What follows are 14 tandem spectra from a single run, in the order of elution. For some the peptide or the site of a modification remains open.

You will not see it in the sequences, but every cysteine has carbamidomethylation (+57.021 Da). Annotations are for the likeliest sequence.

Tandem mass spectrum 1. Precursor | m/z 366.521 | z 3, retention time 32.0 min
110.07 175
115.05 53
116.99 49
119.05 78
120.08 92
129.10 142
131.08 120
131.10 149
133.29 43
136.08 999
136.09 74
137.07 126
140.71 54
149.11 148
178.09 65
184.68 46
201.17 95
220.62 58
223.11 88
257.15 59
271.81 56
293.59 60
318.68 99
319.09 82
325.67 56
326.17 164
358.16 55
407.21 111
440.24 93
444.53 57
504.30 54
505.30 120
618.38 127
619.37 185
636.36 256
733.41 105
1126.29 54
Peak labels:
440.24: y4
220.62: y4(2+)
636.36: y6
318.68: y6(2+)
733.41: y7
223.11: a2
110.07: H immonium
136.08: Y immonium
Peptide: YSNPPVHGAR
ID confidence: 50%

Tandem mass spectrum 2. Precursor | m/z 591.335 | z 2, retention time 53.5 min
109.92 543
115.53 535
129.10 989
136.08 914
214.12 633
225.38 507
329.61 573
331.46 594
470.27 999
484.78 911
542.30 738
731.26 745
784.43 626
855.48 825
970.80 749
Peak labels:
470.27: y4
784.43: y7
855.48: y8
484.78: y9(2+)
214.12: b2
Peptide: VNLAGEKPPTR
ID confidence: 90%
Elemental formula: C51H88N16O16 | Share of listed intensity explained: 37% | Protein: RRM domain-containing protein (LOC112285874, A0A2K1K7L6) | Location: 300-310 | Taxon: Physcomitrium patens | Order taken from the database: V1-N2, G5-K7, P8-R11

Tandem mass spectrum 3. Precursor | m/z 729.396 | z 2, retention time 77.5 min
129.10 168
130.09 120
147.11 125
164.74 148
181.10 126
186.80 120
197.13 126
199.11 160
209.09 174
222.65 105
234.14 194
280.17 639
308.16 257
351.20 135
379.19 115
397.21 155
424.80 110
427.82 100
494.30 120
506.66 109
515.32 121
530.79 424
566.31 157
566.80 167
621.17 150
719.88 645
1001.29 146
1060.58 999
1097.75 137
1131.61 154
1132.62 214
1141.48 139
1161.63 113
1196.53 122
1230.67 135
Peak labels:
147.11: y1
234.14: y2
515.32: y5
1060.58: y9
530.79: y9(2+)
1131.61: y10
566.31: y10(2+)
1230.67: y11
397.21: b4
129.10: y1-18
130.09: y1-17
209.09: b2-18
308.16: b3-18
379.19: b4-18
199.11: a2
719.88: prec-18(2+)
197.13: int(PV)
1132.62: y10 M+1
Peptide: EPVAPYERPALSK at M+1
ID confidence: 99%
Elemental formula: C66H105N17O20 | Share of listed intensity explained: 62% | Protein: monodehydroascorbate reductase (NADH) (Mdhar3, Q2I826) | Location: 40-52 | Taxon: Physcomitrium patens | Order taken from the database: E1-P2, P5-R8, P9-L11

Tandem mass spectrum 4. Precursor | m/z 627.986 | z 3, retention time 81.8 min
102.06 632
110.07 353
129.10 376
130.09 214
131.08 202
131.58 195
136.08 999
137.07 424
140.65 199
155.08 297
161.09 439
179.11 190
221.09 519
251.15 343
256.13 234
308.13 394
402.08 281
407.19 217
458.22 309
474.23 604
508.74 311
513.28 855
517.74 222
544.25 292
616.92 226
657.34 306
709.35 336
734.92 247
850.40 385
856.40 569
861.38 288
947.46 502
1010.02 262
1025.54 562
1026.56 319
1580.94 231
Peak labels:
544.25: y4
657.34: y5
1025.54: y9
513.28: y9(2+)
458.22: b4
856.40: b8
129.10: y1-18
130.09: y1-17
709.35: b7-18
256.13: int(PGT)
102.06: E immonium
110.07: H immonium
Peptide: KAEEPATEPGTIIHMEK at M+1
ID confidence: 90%
Elemental formula: C81H133N21O28S | Share of listed intensity explained: 38% | Protein: Remorin C-terminal domain-containing protein (LOC112288769, A0A2K1JUP7) | Location: 51-67 | Taxon: Physcomitrium patens | Order taken from the database: K1-E4, P5-E8, P9-I12, H14-K17

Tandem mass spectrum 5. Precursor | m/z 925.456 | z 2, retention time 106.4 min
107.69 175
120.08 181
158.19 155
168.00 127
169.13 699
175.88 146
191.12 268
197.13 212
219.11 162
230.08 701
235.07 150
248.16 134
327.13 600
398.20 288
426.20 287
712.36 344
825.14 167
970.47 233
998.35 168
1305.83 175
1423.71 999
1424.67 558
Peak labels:
970.47: y9
1423.71: y13
712.36: y13(2+)
230.08: b2
327.13: b3
426.20: b4
398.20: a4
169.13: int(PV-28)
197.13: int(PV)
Peptide: DNPVPVQEPESVGEQPK at M+1
ID confidence: 85%
Elemental formula: C79H125N21O30 | Share of listed intensity explained: 63% | Protein: Uncharacterized protein (LOC112276646, A0A2K1IFE8) | Location: 236-252 | Taxon: Physcomitrium patens | Order taken from the database: D1-N2, P5-E8, P9-K17

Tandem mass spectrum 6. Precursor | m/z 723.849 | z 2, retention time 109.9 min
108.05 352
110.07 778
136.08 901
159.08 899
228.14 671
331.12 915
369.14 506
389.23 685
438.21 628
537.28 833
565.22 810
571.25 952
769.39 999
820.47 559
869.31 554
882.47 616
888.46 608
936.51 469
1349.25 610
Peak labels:
571.25: y5
769.39: y7
882.47: y8
159.08: b2
331.12: b4
565.22: b6
438.21: int(VSHN)
110.07: H immonium
136.08: Y immonium
Peptide: ASGDYAIVVSHNVD
ID confidence: 90%
Elemental formula: C62H95N17O23 | Share of listed intensity explained: 56% | Termini: one end was not made by the enzyme | Order taken from the database: A1-S2, G3-D4, Y5-A6, S10-D14

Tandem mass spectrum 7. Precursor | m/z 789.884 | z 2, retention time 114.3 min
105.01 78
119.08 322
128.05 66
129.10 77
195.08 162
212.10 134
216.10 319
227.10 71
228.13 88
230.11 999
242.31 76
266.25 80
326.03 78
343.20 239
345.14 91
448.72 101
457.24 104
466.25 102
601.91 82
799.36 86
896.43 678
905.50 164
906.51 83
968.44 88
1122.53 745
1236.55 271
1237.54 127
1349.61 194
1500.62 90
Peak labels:
466.25: y4
896.43: y8
448.72: y8(2+)
1122.53: y10
1236.55: y11
230.11: b2
343.20: b3
457.24: b4
212.10: b2-18
227.10: int(PE)
228.13: int(IN)
Peptide: TQINPEPGFEYAGR
ID confidence: 90%
Elemental formula: C70H103N19O23 | Share of listed intensity explained: 61% | Protein: Delta(24)-sterol reductase (LOC112284728, A9SWY7) | Location: 434-447 | Taxon: Physcomitrium patens | Order taken from the database: T1-Q2, P5-E6, P7-E10, Y11-R14

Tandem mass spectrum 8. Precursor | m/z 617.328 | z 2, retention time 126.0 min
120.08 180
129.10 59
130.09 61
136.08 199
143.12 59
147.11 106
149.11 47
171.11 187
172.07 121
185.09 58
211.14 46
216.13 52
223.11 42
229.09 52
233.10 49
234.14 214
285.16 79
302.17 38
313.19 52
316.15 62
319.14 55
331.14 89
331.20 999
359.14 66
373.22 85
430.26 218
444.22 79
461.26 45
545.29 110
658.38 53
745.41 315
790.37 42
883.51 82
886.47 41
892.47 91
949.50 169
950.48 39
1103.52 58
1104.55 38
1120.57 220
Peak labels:
147.11: y1
234.14: y2
331.20: y3
430.26: y4
545.29: y5
658.38: y6
745.41: y7
892.47: y8
949.50: y9
1120.57: y11
171.11: b2
285.16: b3
129.10: y1-18
130.09: y1-17
216.13: y2-18
313.19: y3-18
143.12: a2
172.07: int(GN)
185.09: int(PS)
229.09: int(GNG)
316.15: int(SLD)
319.14: int(NGF)
120.08: F immonium
Peptide: IGNGFSLDVPSK
ID confidence: 99%
Elemental formula: C55H88N14O18 | Share of listed intensity explained: 77% | Protein: 23 kDa subunit of oxygen evolving system of photosystem II (LOC112288622, A0A2K1JUF3) | Location: 106-117 | Taxon: Physcomitrium patens | Termini: one end was not made by the enzyme | Order taken from the database: none

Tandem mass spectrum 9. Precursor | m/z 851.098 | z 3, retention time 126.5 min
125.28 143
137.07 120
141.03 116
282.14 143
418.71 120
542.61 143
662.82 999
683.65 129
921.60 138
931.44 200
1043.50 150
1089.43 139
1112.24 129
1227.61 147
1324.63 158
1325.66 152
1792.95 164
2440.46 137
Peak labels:
1043.50: y10
1227.61: y12
1324.63: y13
662.82: y13(2+)
Peptide: KLPEELCASVVPPSPSAEPSEQAK at M+1
ID confidence: 60%

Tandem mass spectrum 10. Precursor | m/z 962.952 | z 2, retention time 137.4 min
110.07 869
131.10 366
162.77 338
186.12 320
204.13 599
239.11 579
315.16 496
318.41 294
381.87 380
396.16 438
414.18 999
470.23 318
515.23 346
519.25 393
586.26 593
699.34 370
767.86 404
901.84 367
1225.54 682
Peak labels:
204.13: y2
519.25: y4
1225.54: y10
414.18: b3
515.23: b4
586.26: b5
699.34: b6
186.12: y2-18
315.16: y3-18
396.16: b3-18
239.11: int(HT)
110.07: H immonium
Peptide: EFHTAISETFNQWEGK at M+1
ID confidence: 90%
Elemental formula: C87H122N22O28 | Share of listed intensity explained: 73% | Protein: Hydroperoxide lyase (hpl, Q8L6G1) | Location: 199-214 | Taxon: Physcomitrium patens | Order taken from the database: E1-H3, S7-Q12, W13-E14, G15-K16

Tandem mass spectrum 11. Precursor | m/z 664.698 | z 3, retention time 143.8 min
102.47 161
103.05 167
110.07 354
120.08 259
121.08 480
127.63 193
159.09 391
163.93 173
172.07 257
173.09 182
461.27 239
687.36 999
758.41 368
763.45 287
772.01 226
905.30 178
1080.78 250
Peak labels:
461.27: y5
687.36: y7
758.41: y8
763.45: b7
172.07: int(GN)
110.07: H immonium
159.09: W immonium
Peptide: TGHLQILWGNLAPEGSVAK at M+1
ID confidence: 60%

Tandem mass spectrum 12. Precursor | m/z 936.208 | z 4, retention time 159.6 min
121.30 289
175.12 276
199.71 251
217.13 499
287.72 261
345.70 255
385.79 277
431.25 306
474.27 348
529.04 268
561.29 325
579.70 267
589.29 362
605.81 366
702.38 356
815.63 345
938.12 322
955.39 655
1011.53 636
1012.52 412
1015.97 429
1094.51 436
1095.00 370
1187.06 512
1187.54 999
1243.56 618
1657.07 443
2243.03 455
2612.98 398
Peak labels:
175.12: y1
474.27: y4
589.29: y5
702.38: y6
1094.51: y21(2+)
1187.06: y23(2+)
1243.56: y24(2+)
1011.53: b12
Peptide: IGQLSLGGGGGNPFLGQSAGQQSDHSMATADVIDAEVR at M+1
ID confidence: 35%
Competing matches: IGQLSLGGGGGNPFLGQSAGQ(deam)QSDHSMATADVIDAEVR (10%); IGQLSLGGGGGNPFLGQSAGQQ(deam)SDHSMATADVIDAEVR (10%)
The extra dalton could be deamidation or an isotope peak.

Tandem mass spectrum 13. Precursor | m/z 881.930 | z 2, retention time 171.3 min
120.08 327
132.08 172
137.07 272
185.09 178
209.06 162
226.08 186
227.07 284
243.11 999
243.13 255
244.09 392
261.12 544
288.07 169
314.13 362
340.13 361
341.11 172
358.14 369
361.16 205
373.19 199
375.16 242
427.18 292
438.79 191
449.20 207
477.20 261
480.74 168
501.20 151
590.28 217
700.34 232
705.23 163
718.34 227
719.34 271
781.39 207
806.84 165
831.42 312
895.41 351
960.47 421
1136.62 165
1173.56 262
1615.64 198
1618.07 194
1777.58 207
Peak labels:
261.12: y2
375.16: y3
1173.56: y10
185.09: b2
314.13: b3
477.20: b4
590.28: b5
718.34: b6
831.42: b7
960.47: b8
243.11: y2-18
244.09: y2-17
358.14: y3-17
449.20: a4
Peptide: SPEYLQIELDSLNQN
ID confidence: 99%
Elemental formula: C76H119N19O29 | Share of listed intensity explained: 47% | Termini: one end was not made by the enzyme | Order taken from the database: S1-P2, L9-L12, Q14-N15

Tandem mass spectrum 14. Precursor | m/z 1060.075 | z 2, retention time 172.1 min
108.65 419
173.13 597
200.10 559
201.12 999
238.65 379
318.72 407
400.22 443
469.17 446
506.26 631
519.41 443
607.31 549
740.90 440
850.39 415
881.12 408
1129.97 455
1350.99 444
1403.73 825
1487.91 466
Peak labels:
506.26: y4
607.31: y5
1403.73: y13
201.12: b2
400.22: b4
173.13: a2
200.10: int(AQ)
Peptide: SIAQITTPDGSTILITPFDK at M+1
ID confidence: 90%
Elemental formula: C95H156N22O32 | Share of listed intensity explained: 49% | Protein: Ribosome-recycling factor, chloroplastic (LOC112294982, A9T8Y4) | Location: 132-151 | Taxon: Physcomitrium patens | Order taken from the database: S1-I2, A3-Q4, I5-T7, P8-I15, P17-K20

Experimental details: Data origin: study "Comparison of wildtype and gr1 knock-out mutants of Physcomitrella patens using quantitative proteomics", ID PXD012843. The biological material was derived from Physcomitrium patens. Recorded for this sample: material: protonema; treatment: low light; mixed genotypes: wild type background (plastid roGFP2 sensor line) and gr1 knockout. Cleavage enzyme: trypsin. Fragmentation by HCD; spectra measured on Q Exactive.